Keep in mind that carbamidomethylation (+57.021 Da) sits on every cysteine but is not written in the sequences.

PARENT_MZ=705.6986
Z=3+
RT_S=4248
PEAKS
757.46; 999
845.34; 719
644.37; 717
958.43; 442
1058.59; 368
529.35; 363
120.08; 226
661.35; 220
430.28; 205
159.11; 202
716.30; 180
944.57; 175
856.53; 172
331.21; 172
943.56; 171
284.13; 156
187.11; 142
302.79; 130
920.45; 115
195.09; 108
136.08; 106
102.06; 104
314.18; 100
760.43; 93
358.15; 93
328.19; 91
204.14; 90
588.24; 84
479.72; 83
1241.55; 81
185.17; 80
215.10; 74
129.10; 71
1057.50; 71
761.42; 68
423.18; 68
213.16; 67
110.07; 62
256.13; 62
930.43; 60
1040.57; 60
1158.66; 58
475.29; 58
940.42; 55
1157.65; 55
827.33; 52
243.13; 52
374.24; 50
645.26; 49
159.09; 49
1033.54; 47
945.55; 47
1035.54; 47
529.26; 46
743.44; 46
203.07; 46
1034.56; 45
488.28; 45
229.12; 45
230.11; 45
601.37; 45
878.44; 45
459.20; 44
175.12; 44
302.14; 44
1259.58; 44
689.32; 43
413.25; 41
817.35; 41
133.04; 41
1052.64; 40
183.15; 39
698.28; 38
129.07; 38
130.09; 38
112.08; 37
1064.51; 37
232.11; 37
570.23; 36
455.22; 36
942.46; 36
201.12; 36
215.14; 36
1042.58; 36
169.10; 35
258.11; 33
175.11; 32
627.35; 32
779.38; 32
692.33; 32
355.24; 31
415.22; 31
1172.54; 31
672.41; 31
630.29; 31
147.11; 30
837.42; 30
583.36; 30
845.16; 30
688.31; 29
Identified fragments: -
Top hit: not identified
Observed mass: 2114.074 Da

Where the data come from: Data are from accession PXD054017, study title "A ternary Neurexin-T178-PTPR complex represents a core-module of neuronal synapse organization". The study's record names Mus musculus and Rattus norvegicus. Protease: trypsin. The peptide ions were fragmented by HCD.